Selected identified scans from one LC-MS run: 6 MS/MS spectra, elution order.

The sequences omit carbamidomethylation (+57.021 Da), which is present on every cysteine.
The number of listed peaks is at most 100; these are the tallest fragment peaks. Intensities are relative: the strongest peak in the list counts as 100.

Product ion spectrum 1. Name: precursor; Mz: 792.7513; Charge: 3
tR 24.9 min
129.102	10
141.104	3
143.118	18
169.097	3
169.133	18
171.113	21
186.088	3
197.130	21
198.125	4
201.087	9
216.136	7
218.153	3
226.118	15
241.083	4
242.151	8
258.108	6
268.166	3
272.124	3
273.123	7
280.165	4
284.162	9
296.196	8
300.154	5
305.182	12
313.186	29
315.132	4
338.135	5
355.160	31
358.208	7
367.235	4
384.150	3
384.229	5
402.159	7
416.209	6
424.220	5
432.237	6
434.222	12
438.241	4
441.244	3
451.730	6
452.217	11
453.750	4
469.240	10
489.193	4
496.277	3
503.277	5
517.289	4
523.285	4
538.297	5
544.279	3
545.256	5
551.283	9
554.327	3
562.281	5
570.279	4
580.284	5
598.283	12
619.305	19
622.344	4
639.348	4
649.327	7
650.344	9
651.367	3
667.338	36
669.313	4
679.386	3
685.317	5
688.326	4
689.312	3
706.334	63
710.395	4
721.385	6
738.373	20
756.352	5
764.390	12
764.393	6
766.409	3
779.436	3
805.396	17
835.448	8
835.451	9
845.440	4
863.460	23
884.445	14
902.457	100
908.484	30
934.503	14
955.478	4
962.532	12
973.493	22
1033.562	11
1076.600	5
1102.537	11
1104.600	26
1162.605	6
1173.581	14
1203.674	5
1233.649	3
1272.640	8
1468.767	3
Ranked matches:
1. GLAPSKPQEPVVAEAPVSGQESAK (0.99)
Monoisotopic mass: 2375.2333 Da | Error: -0.5 ppm | Share of listed intensity explained: 74% | Bonds covered: 18 of 23 | Source protein: Uncharacterized protein (U3KPB9) | Protein positions: 909-932 | Order not fixed by the main ion series: G1-L2, P4-K6, P7-Q8, A23-K24
Peaks accounted for:
mz,ion
218.153,y_2
305.182,y_3
434.222,y_4
562.281,y_5
619.305,y_6
706.334,y_7
805.396,y_8
902.457,y_9
451.730,y_9^2
973.493,y_10
1102.537,y_11
1173.581,y_12
1272.640,y_13
1468.767,y_15
171.113,b_2
242.151,b_3
554.327,b_6
779.436,b_8
908.484,b_9
503.277,b_10^2
1104.600,b_11
1203.674,b_12
129.102,y_1-H2O
416.209,y_4-H2O
544.279,y_5-H2O
545.256,y_5-NH3
688.326,y_7-H2O
689.312,y_7-NH3
884.445,y_9-H2O
955.478,y_10-H2O
143.118,a_2
141.104,int AP-CO
169.097,int AP
169.133,int PV-CO
186.088,int GQ
197.130,int PV
198.125,int PQ-CO
201.087,int AE
216.136,int SK
226.118,int PQ
258.108,int QE
268.166,int APV
272.124,int AEA
284.162,int PVS
296.196,int PVV
300.154,int VAE
313.186,int PSK
315.132,int GQE
355.160,int PQE
367.235,int PVVA
402.159,int SGQE
441.244,int SKPQ
452.217,int PQEP
469.240,int PVSGQ
496.277,int PVVAE
538.297,int PSKPQ
551.283,int PQEPV
598.283,int PVSGQE
667.338,int PSKPQE

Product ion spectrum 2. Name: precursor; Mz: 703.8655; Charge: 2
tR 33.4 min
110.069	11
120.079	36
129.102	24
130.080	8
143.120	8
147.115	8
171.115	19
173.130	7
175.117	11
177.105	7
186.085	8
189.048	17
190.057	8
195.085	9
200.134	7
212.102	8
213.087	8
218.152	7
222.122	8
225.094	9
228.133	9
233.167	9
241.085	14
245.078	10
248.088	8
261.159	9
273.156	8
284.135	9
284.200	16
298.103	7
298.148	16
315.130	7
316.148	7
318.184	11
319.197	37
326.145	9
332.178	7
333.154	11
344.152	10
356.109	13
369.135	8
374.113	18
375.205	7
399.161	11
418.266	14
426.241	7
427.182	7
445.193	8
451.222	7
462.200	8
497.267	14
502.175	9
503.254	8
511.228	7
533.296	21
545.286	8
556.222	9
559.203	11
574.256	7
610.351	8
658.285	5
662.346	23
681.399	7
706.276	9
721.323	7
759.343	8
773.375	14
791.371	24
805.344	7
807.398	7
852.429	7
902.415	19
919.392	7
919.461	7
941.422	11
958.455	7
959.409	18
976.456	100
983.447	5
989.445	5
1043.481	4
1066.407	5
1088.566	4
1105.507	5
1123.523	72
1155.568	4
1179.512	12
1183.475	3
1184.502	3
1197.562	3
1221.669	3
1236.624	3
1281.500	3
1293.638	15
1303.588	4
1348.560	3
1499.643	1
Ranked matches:
1. IGIFGQEEDVTAK (0.99)
Monoisotopic mass: 1405.7089 Da | Error: +5.4 ppm | Share of listed intensity explained: 50% | Bonds covered: 11 of 12 | Order not fixed by the main ion series: G5-Q6
Peaks accounted for:
mz,ion
147.115,y_1
218.152,y_2
319.197,y_3
418.266,y_4
533.296,y_5
662.346,y_6
791.371,y_7
976.456,y_9
1123.523,y_10
1236.624,y_11
1293.638,y_12
171.115,b_2
284.200,b_3
989.445,b_9
129.102,y_1-H2O
773.375,y_7-H2O
902.415,y_8-NH3
451.222,y_8-H2O^2
958.455,y_9-H2O
1105.507,y_10-H2O
143.120,a_2
233.167,int IF-CO
245.078,int ED
261.159,int IF
315.130,int GQE
318.184,int GIF
375.205,int GIFG
445.193,int EDVT
462.200,int FGQE
120.079,immonium F

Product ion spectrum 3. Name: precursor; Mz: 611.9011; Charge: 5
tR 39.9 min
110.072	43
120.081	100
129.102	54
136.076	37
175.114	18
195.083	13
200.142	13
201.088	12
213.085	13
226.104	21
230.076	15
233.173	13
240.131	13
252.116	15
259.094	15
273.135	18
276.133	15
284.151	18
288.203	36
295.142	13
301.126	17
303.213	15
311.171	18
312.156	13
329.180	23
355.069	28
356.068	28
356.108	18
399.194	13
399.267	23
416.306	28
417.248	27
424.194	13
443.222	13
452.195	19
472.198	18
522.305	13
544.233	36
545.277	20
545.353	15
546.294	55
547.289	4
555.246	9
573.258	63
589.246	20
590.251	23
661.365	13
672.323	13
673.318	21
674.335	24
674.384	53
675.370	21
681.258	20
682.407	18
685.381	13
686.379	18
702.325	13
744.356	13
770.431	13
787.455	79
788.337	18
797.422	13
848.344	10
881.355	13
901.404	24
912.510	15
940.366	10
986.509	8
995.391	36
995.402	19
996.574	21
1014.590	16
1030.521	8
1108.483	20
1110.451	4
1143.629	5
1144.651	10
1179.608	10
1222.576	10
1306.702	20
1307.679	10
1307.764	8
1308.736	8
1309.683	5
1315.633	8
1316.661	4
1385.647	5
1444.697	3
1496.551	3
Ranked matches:
1. KAEEDVDNFLAENHHYENIIEEIRK (0.99)
Monoisotopic mass: 3054.4683 Da | Error: +0.3 ppm | Share of listed intensity explained: 39% | Bonds covered: 12 of 24 | Source protein: Dynein axonemal heavy chain 7 (DNAH7, G1SRN0) | Protein positions: 504-528 | Order not fixed by the main ion series: K1-A2, E4-D5, D7-N8, F9-H15, N18-I19, R24-K25
Peaks accounted for:
mz,ion
303.213,y_2
416.306,y_3
674.384,y_5
787.455,y_6
1014.590,y_8
1143.629,y_9
1306.702,y_10
200.142,b_2
329.180,b_3
573.258,b_5
672.323,b_6
901.404,b_8
129.102,y_1-H2O
399.267,y_3-NH3
770.431,y_6-NH3
996.574,y_8-H2O
311.171,b_3-H2O
312.156,b_3-NH3
555.246,b_5-H2O
110.072,immonium H
120.081,immonium F
136.076,immonium Y

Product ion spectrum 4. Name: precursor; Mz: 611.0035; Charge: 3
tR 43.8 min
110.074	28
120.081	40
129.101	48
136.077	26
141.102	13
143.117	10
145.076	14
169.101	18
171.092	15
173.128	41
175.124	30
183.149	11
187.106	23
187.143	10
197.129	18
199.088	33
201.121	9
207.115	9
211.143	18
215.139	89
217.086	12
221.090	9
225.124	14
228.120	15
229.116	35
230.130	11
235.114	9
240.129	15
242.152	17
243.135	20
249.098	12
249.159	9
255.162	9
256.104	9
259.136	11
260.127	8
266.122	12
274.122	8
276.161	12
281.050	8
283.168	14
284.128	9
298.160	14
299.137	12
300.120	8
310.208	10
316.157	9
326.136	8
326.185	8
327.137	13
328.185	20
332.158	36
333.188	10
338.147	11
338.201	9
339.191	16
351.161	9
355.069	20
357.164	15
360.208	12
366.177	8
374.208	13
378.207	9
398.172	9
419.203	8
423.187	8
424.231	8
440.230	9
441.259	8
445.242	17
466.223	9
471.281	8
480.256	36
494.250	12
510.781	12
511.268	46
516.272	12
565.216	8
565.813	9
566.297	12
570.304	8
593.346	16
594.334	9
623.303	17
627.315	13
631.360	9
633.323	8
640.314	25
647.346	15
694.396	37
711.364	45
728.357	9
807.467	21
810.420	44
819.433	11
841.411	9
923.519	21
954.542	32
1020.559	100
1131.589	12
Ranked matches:
1. ELIDVLQPLVAEHQAR (0.99)
Monoisotopic mass: 1829.9999 Da | Error: -6.2 ppm | Share of listed intensity explained: 32% | Bonds covered: 9 of 15 | Source protein: Tryptophan--tRNA ligase, cytoplasmic (WARS1, P23612) | Protein positions: 437-452 | Order not fixed by the main ion series: E1-L2, I3-V5, L6-Q7, Q14-R16
Peaks accounted for:
mz,ion
374.208,y_3
511.268,y_4
640.314,y_5
711.364,y_6
810.420,y_7
923.519,y_8
1020.559,y_9
510.781,y_9^2
631.360,y_11^2
243.135,b_2
570.304,b_5
494.250,y_4-NH3
1131.589,y_10-NH3
565.813,y_10-H2O^2
566.297,y_10-NH3^2
225.124,b_2-H2O
215.139,a_2
328.185,int IDV
338.147,int AEH
647.346,int PLVAEH
110.074,immonium H

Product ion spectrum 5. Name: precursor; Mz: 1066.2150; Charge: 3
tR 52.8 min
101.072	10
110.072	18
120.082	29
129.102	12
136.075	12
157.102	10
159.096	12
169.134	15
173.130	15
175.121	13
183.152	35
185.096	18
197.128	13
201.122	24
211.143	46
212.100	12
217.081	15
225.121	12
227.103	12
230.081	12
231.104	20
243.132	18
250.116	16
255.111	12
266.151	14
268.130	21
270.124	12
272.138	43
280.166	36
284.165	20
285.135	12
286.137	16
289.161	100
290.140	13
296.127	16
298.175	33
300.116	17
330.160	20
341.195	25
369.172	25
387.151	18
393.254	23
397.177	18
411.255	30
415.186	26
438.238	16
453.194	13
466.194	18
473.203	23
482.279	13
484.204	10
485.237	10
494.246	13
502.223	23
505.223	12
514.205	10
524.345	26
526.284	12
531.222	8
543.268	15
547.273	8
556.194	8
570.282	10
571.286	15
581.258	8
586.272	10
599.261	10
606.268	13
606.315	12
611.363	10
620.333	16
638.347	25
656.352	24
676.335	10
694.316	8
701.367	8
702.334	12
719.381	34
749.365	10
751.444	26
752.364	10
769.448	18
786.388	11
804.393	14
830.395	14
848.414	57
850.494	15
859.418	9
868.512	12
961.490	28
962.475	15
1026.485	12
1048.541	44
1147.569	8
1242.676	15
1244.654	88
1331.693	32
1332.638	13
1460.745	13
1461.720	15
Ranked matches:
1. SGTPISLLVGDNSPLPSTESPVSIEITTDNR (0.90)
Monoisotopic mass: 3195.6147 Da | Error: +2.7 ppm | Share of listed intensity explained: 40% | Bonds covered: 13 of 30 | Source protein: TRPM8 channel-associated factor 3 (LOC100358868, G1SF28) | Protein positions: 502-532 | Order not fixed by the main ion series: S1-S6, G10-T18, P21-V22, I26-D29
Peaks accounted for:
mz,ion
175.121,y_1
289.161,y_2
719.381,y_6
848.414,y_7
961.490,y_8
1048.541,y_9
1244.654,y_11
1331.693,y_12
1460.745,y_13
543.268,b_6
656.352,b_7
769.448,b_8
868.512,b_9
272.138,y_2-NH3
701.367,y_6-H2O
702.334,y_6-NH3
830.395,y_7-H2O
438.238,b_5-H2O
638.347,b_7-H2O
751.444,b_8-H2O
850.494,b_9-H2O
280.166,int PIS-H2O
298.175,int PIS
415.186,int PSTE
524.345,int PISLL

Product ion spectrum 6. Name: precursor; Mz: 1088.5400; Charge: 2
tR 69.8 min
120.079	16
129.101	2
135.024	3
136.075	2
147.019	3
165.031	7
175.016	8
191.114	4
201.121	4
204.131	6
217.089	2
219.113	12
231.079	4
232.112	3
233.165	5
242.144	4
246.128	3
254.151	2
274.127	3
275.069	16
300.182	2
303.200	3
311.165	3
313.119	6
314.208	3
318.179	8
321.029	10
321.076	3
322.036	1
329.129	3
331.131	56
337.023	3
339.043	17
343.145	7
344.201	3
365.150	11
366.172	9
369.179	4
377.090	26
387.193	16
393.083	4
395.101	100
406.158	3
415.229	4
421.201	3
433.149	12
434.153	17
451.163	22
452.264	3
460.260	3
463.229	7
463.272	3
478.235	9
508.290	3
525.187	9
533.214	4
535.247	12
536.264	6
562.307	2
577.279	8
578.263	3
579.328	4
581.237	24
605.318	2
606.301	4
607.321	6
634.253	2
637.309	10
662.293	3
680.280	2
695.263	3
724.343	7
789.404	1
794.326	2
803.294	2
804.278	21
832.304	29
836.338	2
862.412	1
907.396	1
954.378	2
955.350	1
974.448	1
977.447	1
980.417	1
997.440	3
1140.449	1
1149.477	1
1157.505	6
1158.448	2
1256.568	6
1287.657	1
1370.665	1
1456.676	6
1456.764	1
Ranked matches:
1. AFFLGAISIVCCLFNCVGK (0.90)
Monoisotopic mass: 2175.0679 Da | Error: -1.1 ppm | Share of listed intensity explained: 14% | Bonds covered: 11 of 18 | Source protein: Uncharacterized protein (LOC108178086, A0A5F9C635) | Protein positions: 120-138 | Order not fixed by the main ion series: A1-F2, F3-A6, S8-I9, C12-L13, G18-K19
Peaks accounted for:
mz,ion
204.131,y_2
303.200,y_3
463.229,y_4
577.279,y_5
724.343,y_6
997.440,y_8
1157.505,y_9
1256.568,y_10
1456.676,y_12
219.113,b_2
607.321,b_6
129.101,y_1-H2O
980.417,y_8-NH3
1140.449,y_9-NH3
191.114,a_2
579.328,a_6
120.079,immonium F

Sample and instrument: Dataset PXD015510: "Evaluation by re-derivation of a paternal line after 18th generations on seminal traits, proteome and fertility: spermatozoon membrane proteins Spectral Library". Material from Oryctolagus cuniculus cuniculus was analysed. Recorded for this sample: strain: paternal line R; material: spermatozoa. Peptides were generated by digestion with trypsin. Instrument for these spectra: TripleTOF 5600.